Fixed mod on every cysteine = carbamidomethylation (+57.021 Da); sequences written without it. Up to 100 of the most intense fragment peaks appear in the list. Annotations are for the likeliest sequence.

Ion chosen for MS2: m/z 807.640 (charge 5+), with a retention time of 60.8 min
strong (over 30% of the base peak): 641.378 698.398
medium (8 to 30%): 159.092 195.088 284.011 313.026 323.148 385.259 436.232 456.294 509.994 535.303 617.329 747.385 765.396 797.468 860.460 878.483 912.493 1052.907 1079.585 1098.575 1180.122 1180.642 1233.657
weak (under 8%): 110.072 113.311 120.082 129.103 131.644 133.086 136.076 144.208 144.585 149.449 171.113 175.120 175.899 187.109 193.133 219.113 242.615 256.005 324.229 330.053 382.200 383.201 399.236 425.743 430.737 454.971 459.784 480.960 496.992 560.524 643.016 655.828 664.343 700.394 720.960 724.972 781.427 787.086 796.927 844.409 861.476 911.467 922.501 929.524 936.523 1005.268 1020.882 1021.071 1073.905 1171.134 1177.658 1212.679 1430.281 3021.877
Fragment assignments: 698.398 -> y7+; 641.378 -> y6+; 765.396 -> b7+; 797.468 -> y8+; 456.294 -> y4+; 385.259 -> y3+; 878.483 -> b8+; 747.385 -> b7-H2O+; 860.460 -> b8-H2O+; 1052.907 -> y30+++; 912.493 -> y9+; 535.303 -> b5+; 436.232 -> b4+; 1098.575 -> y10+; 159.092 -> imm. W; 195.088 -> b2+; 323.148 -> b3+; 399.236 -> y8++; 664.343 -> b6+; 383.201 -> b7++; 430.737 -> b8-H2O++; 1430.281 -> y27++; 175.120 -> y1+; 120.082 -> imm. F; 187.109 -> VS internal; 193.133 -> y3++; 110.072 -> imm. H
Peptide candidates:
  GHQLVETLPTVGFN(+0.98)VEPLKAPGHVSLTLWDVGGQAPLR [0.80]
  GHQLVETLPTVGFNVEPLKAPGHVSLTLWDVGGQAPLR at M+1 [0.10]
Source protein: ADP-ribosylation factor-like protein 11 (ARL11, Q969Q4) | Protein positions: 34-71 | Neutral mass: 4033.164 Da

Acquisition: Sample from Homo sapiens. Digestion protease: trypsin. Peptides were fragmented with HCD.